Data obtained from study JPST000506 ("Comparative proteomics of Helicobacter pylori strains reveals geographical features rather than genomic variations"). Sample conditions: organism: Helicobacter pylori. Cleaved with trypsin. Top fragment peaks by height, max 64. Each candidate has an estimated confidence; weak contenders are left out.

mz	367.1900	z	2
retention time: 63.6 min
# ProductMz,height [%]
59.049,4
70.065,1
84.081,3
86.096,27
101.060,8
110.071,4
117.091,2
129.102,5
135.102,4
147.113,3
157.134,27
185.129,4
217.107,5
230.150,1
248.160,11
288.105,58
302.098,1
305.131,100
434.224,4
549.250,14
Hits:
- ALDGETK - near certain, 98%
Backbone bonds with an ion: 4 of 6
Protein's organism: Helicobacter pylori
Measured neutral mass: 732.365 Da
Explained peaks: 84.081: imm(K-NH3), 86.096: imm(L/I), 129.102: y1-H2O, 147.113: y1, 157.134: a2, 185.129: b2, 230.150: y2-H2O, 248.160: y2, 302.098: int DGE, 434.224: y4, 549.250: y5